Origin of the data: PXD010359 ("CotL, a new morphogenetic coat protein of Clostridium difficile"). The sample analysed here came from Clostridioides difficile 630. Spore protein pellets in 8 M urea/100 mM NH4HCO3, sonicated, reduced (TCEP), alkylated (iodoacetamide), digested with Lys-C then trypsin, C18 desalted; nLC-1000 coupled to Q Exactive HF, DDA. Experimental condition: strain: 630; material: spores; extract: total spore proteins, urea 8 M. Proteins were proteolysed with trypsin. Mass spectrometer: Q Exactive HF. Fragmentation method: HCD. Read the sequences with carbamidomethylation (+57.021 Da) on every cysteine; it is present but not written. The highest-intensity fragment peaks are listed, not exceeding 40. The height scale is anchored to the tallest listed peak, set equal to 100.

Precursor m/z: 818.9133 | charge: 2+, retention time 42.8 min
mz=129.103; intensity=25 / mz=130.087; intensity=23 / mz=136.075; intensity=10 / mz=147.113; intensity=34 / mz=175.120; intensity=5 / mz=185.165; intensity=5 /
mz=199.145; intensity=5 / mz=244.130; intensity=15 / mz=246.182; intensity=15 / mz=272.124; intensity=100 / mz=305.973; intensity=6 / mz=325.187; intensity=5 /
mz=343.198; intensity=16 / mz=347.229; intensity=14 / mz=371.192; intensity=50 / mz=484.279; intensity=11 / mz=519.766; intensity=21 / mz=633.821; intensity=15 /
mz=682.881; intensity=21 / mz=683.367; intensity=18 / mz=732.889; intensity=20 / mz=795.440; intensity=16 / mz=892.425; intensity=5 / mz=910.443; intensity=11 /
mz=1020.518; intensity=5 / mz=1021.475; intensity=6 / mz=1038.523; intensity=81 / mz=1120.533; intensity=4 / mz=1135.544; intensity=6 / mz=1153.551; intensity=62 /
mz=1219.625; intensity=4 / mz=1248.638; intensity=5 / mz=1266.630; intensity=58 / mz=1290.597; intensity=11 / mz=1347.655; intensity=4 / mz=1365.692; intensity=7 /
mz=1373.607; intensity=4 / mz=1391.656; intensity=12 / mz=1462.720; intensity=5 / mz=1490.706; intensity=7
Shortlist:
* GDVVIN[+0.9840]GADRYETVK, probability 0.99
Formula: C70H113N19O26
Calculated monoisotopic mass: 1635.8104 Da
Error: +1.0 ppm
Matched intensity: 86%
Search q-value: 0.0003
Protein match: Phage-related cell wall hydrolase (Endolysin) (CD630_18980, Q187L1)
Position in protein: 239-253
Taxon: Clostridioides difficile
Interpreted peaks:
mz=129.103; intensity=25; id=y1-18 / mz=130.087; intensity=23; id=y1-17 / mz=136.075; intensity=10; id=Imm-Y / mz=147.113; intensity=34; id=y1 / mz=175.120; intensity=5; id=? / mz=185.165; intensity=5; id=? /
mz=199.145; intensity=5; id=internal-VV / mz=244.130; intensity=15; id=a3 / mz=246.182; intensity=15; id=y2 / mz=272.124; intensity=100; id=b3 / mz=305.973; intensity=6; id=? / mz=325.187; intensity=5; id=? /
mz=343.198; intensity=16; id=a4 / mz=347.229; intensity=14; id=y3 / mz=371.192; intensity=50; id=b4 / mz=484.279; intensity=11; id=b5 / mz=519.766; intensity=21; id=y9^2 / mz=633.821; intensity=15; id=y11^2 /
mz=682.881; intensity=21; id=? / mz=683.367; intensity=18; id=? / mz=732.889; intensity=20; id=y13^2 / mz=795.440; intensity=16; id=y6 / mz=892.425; intensity=5; id=? / mz=910.443; intensity=11; id=? /
mz=1020.518; intensity=5; id=y9-18 / mz=1021.475; intensity=6; id=? / mz=1038.523; intensity=81; id=y9 / mz=1120.533; intensity=4; id=? / mz=1135.544; intensity=6; id=y10-18 / mz=1153.551; intensity=62; id=y10 /
mz=1219.625; intensity=4; id=? / mz=1248.638; intensity=5; id=? / mz=1266.630; intensity=58; id=y11 / mz=1290.597; intensity=11; id=b12 / mz=1347.655; intensity=4; id=? / mz=1365.692; intensity=7; id=y12 /
mz=1373.607; intensity=4; id=? / mz=1391.656; intensity=12; id=b13 / mz=1462.720; intensity=5; id=a14 / mz=1490.706; intensity=7; id=b14